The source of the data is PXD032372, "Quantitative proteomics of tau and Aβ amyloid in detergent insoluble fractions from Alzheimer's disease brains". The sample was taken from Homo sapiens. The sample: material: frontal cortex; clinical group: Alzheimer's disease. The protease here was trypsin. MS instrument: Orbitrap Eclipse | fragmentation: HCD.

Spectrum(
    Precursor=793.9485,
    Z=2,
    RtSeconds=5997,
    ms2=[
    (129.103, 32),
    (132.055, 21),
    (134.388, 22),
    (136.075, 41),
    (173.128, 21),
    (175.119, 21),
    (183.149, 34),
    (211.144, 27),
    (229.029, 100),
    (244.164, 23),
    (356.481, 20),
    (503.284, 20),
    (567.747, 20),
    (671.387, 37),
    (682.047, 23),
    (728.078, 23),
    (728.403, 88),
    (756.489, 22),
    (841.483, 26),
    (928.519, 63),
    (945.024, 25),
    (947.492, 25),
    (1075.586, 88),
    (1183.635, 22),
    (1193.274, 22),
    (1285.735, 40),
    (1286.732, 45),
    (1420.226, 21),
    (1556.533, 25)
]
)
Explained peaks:
  175.119 y1 +R
  671.387 y6
  728.403 y7 +G
  841.483 y8 +L
  928.519 y9 +S
  1075.586 y10 +F
  1285.735 y12 +PI
  1286.732 y12+i
Best match: STLPIFSLGPSALQR
Estimated confidence: 99%
Modifications: none
Elemental formula: C72H119N19O21
Mass error: -0.2 ppm
Share of listed intensity explained: 41%
Bond coverage: 7 of 14
Source protein: Protein spire homolog 1 (SPIRE1, Q08AE8)
Protein positions: 634-648
Termini: one end was not made by the enzyme
Order not shown by the fragments: S1-L3, P4-I5, P10-Q14